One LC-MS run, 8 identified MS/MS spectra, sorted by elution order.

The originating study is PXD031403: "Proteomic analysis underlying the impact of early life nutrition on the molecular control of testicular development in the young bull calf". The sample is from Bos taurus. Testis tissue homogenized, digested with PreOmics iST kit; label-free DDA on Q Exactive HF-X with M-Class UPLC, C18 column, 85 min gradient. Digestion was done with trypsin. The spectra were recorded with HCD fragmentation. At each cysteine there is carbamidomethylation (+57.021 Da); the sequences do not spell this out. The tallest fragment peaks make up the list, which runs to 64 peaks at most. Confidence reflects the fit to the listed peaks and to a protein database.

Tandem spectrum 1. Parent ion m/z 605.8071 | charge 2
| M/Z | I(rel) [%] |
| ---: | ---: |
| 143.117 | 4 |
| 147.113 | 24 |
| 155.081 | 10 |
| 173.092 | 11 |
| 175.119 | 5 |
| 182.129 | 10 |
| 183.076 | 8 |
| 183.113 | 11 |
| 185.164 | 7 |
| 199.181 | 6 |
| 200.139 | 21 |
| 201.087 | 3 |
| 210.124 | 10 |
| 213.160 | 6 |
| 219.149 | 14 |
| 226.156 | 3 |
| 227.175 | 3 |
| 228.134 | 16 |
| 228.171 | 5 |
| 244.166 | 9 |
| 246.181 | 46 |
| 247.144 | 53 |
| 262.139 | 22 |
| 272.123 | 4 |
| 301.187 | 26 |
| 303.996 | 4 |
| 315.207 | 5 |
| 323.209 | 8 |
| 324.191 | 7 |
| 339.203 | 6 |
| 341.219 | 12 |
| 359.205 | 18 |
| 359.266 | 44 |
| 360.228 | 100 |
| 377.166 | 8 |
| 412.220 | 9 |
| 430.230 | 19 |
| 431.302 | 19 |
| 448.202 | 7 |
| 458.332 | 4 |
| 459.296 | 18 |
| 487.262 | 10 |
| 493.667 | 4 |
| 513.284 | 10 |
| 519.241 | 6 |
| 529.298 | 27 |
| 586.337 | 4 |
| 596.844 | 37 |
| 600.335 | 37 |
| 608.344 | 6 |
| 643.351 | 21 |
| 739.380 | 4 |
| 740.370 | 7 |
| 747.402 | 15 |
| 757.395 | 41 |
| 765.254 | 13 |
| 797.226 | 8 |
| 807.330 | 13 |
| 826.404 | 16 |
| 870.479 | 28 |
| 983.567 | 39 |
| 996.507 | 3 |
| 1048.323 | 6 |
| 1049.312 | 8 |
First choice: VDGISTTFSQR
Est. probability: 90%
Precursor mass error: +0.6 ppm
Assigned peaks: 175.119 is y1; 272.123 is b3; 739.380 is y6; 826.404 is y7; 996.507 is y9
Apparently also in the isolation window: QVLLNGVQPSR [z=2] - 228.134 is b2; 341.219 is b3; 359.205 is y3; 487.262 is y4; 643.351 is y6; 757.395 is y7; 870.479 is y8; 983.567 is y9

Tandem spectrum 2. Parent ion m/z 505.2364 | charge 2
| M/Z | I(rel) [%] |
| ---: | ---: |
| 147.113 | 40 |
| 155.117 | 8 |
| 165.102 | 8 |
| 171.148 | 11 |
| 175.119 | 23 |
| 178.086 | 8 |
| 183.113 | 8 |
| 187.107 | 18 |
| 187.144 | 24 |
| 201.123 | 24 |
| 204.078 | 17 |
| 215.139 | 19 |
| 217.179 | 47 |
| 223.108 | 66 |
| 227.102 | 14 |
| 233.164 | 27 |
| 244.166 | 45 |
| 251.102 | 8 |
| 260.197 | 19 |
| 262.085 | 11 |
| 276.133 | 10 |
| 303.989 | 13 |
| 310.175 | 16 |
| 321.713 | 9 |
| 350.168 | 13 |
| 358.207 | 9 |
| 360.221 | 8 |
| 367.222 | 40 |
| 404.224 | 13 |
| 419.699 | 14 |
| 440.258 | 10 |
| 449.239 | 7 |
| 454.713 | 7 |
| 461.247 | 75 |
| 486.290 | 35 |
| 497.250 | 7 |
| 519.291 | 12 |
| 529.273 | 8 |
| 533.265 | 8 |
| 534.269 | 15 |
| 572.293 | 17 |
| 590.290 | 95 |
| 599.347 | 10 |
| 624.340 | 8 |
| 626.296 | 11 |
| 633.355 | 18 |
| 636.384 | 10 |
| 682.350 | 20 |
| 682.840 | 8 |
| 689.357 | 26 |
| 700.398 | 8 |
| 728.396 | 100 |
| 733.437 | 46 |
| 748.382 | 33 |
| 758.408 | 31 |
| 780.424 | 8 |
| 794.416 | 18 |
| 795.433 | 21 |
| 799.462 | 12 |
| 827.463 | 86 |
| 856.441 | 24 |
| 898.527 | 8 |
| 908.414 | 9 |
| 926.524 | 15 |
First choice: TCDFPEIK
Est. probability: 90%
Precursor mass error: -0.4 ppm
Assigned peaks: 147.113 is y1; 260.197 is y2; 262.085 is b2; 454.713 is y7^2; 486.290 is y4; 633.355 is y5; 748.382 is y6; 908.414 is y7
Apparently also in the isolation window: TIRDLEVVEGSAAR [z=3] - 175.119 is y1; 215.139 is b2; 404.224 is y4; 461.247 is y5; 590.290 is y6; 599.347 is b5; 689.357 is y7; 728.396 is b6; 827.463 is b7; 926.524 is b8

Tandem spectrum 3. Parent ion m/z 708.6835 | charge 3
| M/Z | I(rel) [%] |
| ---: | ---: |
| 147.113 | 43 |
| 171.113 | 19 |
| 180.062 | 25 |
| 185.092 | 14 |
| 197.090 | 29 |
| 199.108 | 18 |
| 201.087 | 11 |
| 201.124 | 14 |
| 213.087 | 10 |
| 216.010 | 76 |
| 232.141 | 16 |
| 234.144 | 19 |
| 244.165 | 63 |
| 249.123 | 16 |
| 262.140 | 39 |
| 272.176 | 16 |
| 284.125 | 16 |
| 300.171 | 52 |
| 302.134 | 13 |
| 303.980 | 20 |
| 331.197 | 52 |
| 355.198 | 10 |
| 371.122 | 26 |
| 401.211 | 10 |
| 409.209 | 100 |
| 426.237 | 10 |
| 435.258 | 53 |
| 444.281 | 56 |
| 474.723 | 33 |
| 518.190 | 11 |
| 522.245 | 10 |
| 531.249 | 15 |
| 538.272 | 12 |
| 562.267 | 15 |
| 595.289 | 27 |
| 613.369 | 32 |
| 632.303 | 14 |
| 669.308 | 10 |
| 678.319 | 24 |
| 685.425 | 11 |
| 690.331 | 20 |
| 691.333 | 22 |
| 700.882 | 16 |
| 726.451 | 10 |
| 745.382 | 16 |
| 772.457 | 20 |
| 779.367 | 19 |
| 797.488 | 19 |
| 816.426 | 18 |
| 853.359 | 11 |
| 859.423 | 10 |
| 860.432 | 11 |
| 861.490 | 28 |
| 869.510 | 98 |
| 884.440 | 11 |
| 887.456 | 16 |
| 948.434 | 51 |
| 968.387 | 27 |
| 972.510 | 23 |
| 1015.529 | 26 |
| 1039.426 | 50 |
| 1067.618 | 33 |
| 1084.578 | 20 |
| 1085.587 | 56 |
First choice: EGSDFGQHQAPTPSLQPLSK
Est. probability: 90%
Precursor mass error: +0.2 ppm
Assigned peaks: 147.113 is y1; 234.144 is y2; 371.122 is b4-H2O; 426.237 is int PSLQ; 435.258 is y8^2; 444.281 is y4; 518.190 is b5-H2O; 685.425 is y6; 772.457 is y7; 869.510 is y8; 968.387 is b9-H2O; 1039.426 is b10-H2O; 1067.618 is y10

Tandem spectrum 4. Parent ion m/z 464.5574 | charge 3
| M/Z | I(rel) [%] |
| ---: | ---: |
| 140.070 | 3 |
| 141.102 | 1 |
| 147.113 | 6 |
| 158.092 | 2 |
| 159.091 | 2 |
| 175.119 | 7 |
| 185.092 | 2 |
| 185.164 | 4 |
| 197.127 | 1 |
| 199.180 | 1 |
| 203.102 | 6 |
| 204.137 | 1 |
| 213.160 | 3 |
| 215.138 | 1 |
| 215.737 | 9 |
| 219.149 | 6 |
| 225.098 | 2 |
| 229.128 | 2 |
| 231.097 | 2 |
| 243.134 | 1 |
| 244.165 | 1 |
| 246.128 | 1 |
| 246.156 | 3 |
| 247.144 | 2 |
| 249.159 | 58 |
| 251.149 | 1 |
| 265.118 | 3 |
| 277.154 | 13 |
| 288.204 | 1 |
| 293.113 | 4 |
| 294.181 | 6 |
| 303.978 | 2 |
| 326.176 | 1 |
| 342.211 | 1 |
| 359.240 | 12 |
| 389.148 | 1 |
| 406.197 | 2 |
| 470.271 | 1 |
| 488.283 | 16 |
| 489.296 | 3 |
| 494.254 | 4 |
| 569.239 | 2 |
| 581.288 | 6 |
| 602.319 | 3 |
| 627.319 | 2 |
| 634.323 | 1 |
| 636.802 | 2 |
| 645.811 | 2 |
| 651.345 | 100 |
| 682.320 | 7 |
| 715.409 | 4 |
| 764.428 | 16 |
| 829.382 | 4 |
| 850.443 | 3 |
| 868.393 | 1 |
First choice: TESSHEQWLFK
Est. probability: 90%
Precursor mass error: -1.0 ppm
Assigned peaks: 147.113 is y1; 159.091 is imm. W; 203.102 is a2; 204.137 is y3^2; 231.097 is b2; 277.154 is y2-NH3; 294.181 is y2; 494.254 is y7^2; 581.288 is y9^2; 636.802 is y10-H2O^2; 645.811 is y10^2; 850.443 is y6
Apparently also in the isolation window: YLYEIAR [z=2] - 175.119 is y1; 246.156 is y2; 359.240 is y3; 488.283 is y4; 651.345 is y5; 764.428 is y6

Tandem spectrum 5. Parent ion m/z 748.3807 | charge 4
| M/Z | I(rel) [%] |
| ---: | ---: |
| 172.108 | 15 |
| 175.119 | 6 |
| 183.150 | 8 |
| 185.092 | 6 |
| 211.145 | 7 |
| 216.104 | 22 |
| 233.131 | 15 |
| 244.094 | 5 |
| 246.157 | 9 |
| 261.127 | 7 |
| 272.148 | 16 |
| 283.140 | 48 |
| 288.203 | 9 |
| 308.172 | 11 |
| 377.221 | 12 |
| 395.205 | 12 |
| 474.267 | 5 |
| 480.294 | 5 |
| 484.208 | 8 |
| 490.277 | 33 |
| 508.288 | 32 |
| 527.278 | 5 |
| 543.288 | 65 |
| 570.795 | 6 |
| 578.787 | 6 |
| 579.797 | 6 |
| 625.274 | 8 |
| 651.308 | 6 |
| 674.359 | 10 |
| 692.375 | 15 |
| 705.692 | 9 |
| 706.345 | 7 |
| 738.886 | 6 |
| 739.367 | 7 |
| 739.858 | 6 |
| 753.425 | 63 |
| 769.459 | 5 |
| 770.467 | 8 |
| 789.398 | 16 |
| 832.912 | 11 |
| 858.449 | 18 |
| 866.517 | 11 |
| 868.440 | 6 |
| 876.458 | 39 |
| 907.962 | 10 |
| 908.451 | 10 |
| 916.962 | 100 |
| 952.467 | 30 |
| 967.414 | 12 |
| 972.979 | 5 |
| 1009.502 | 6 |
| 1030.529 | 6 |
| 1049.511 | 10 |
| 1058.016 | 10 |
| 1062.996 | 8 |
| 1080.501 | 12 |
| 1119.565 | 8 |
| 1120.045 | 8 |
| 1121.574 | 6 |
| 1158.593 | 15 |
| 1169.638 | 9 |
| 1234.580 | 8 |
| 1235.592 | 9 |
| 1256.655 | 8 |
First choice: AVHSLPSPSPGQPASPSHSTSDLPLPAEAR
Est. probability: 99%
Precursor mass error: +1.4 ppm
Assigned peaks: 175.119 is y1; 183.150 is int LP-CO; 185.092 is int PS; 211.145 is int LP; 246.157 is y2; 272.148 is y5^2; 283.140 is int PGQ; 308.172 is b3; 377.221 is y7^2; 395.205 is b4; 480.294 is a5; 490.277 is b5-H2O; 508.288 is b5; 543.288 is y5; 570.795 is b12-H2O^2; 579.797 is b12^2; 674.359 is b7-H2O; 692.375 is b7; 705.692 is y21^3; 753.425 is y7; 789.398 is y15^2; 832.912 is y16^2; 858.449 is b9-H2O; 866.517 is y8; 868.440 is y17^2; 876.458 is b9; 907.962 is y18-H2O^2; 908.451 is y18-NH3^2; 916.962 is y18^2; 1009.502 is y20^2; 1030.529 is b11; 1049.511 is y21-NH3^2; 1058.016 is y21^2; 1062.996 is b22^2; 1119.565 is b23^2; 1158.593 is b12; 1169.638 is y11; 1256.655 is y12

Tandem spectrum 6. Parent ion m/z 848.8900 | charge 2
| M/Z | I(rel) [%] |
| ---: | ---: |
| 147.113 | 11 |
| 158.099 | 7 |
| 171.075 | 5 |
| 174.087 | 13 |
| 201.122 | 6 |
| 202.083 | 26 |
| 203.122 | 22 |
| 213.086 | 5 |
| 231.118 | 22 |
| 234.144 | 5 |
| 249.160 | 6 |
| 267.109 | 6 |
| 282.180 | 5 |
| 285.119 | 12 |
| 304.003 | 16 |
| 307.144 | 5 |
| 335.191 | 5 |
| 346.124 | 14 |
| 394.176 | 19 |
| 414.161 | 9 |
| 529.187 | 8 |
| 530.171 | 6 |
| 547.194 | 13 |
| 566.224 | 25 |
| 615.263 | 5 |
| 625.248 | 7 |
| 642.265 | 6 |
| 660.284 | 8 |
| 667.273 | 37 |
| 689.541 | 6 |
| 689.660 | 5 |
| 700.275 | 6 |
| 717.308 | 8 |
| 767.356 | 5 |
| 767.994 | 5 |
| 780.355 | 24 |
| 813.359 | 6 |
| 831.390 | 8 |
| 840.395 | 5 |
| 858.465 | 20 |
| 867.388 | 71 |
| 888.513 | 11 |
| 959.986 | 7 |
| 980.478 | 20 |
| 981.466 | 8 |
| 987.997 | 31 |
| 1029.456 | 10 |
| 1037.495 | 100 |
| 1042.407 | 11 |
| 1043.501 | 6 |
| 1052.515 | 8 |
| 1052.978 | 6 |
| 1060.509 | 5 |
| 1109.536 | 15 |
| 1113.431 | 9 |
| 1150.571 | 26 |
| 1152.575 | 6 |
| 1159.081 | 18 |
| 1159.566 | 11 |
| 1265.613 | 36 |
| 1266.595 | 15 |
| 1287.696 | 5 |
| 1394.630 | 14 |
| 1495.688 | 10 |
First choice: NSTEDLGLSLTGDSCK
Est. probability: 99%
Precursor mass error: +1.9 ppm
Assigned peaks: 147.113 is y1; 174.087 is a2; 201.122 is int LS; 202.083 is b2; 285.119 is b3-H2O; 307.144 is y2; 346.124 is int TED; 394.176 is y3; 414.161 is b4-H2O; 529.187 is b5-H2O; 530.171 is b5-NH3; 547.194 is b5; 566.224 is y5; 660.284 is b6; 667.273 is y6; 700.275 is b7-NH3; 717.308 is b7; 780.355 is y7; 813.359 is b8-NH3; 867.388 is y8; 980.478 is y9; 1037.495 is y10; 1150.571 is y11; 1265.613 is y12; 1495.688 is y14

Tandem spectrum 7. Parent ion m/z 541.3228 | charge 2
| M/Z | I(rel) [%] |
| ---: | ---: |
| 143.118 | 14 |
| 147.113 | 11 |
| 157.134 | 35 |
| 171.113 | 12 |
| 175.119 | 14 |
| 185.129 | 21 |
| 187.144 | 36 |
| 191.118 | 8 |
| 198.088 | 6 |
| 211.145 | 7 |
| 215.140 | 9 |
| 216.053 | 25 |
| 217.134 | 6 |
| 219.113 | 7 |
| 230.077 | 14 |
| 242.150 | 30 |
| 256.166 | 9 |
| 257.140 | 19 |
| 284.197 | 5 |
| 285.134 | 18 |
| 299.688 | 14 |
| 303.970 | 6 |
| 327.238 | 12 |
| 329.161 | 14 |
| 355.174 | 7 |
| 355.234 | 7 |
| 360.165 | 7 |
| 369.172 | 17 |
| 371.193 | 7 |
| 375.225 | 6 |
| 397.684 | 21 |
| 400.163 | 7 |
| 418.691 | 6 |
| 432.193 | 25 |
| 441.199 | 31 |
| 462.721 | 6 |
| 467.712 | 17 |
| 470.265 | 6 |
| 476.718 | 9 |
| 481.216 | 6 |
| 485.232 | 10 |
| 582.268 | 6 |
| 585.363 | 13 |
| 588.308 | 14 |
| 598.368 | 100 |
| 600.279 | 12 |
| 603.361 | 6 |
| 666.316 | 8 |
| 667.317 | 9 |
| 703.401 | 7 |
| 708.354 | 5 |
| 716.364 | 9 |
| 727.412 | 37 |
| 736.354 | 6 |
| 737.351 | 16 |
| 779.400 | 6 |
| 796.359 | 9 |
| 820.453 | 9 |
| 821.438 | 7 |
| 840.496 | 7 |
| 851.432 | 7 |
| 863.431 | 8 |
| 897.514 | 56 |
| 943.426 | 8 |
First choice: ALGLEPAALAR
Est. probability: 99%
Precursor mass error: +1.8 ppm
Assigned peaks: 157.134 is a2; 175.119 is y1; 185.129 is b2; 242.150 is b3; 256.166 is int AAL; 284.197 is int LGL; 299.688 is y6^2; 327.238 is a4; 355.234 is b4; 598.368 is y6; 727.412 is y7; 840.496 is y8; 897.514 is y9

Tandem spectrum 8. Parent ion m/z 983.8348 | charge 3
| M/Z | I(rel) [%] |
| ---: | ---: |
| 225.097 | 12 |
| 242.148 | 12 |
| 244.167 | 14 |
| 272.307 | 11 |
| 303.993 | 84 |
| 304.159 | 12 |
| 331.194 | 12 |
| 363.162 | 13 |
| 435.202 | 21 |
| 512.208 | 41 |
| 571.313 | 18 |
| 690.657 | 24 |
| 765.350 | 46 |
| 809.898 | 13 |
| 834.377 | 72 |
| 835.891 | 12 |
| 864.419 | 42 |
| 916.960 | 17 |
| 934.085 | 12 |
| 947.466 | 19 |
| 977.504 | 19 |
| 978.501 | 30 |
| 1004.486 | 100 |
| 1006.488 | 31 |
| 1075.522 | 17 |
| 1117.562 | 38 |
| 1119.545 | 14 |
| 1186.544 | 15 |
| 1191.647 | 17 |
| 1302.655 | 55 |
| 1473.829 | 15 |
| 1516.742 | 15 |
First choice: SHGTEPGVVLTLGQGDVGQLGLGENVMER
Est. probability: 99%
Precursor mass error: +5.6 ppm
Assigned peaks: 225.097 is b2; 242.148 is int QL; 304.159 is y2; 435.202 is y3; 512.208 is b5; 765.350 is b8; 834.377 is y7; 864.419 is b9; 916.960 is b19^2; 947.466 is y8; 977.504 is b10; 1004.486 is y9; 1117.562 is y10; 1191.647 is b12; 1302.655 is y12; 1516.742 is y14